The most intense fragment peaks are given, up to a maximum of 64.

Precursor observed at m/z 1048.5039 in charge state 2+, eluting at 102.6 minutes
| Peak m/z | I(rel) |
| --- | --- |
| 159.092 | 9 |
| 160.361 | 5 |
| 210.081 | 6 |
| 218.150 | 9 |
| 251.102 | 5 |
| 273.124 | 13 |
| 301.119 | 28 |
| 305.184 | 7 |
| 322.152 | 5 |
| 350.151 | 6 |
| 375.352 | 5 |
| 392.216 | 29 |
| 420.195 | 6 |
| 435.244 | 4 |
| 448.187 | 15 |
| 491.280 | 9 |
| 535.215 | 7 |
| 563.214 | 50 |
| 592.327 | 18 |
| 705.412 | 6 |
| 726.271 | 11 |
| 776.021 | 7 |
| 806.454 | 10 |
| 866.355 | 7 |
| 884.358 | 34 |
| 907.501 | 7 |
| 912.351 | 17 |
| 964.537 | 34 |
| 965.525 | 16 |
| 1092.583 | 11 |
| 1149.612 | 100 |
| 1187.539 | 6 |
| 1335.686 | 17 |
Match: SYGYFDVWGAGTTVTVSSAK 90%
Modified residues: none | Formula: C96H138N22O31 | Mass error: +1.6 ppm | Explained intensity: 17% | Bonds covered: 6 of 19 | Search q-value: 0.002 | Protein: Anti-H5N1 hemagglutinin monoclonal anitbody H5M9 heavy chain (U5LP42) | Taxon: Mus musculus | Measured neutral mass: 2094.993 Da | Termini: one end was not made by the enzyme | Order taken from the database: S1-Y2, G3-V14, A19-K20
Peak assignments: 159.092 -> immonium W | 218.150 -> y(2) | 251.102 -> b(2) | 305.184 -> y(3) | 392.216 -> y(4) | 491.280 -> y(5) | 592.327 -> y(6)

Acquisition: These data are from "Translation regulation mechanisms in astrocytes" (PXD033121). The material is from Mus musculus. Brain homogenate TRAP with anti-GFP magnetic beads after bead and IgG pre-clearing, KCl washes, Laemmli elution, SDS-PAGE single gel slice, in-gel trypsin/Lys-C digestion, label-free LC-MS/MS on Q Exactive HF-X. Proteolysis was carried out with trypsin. Ions fragmented via HCD.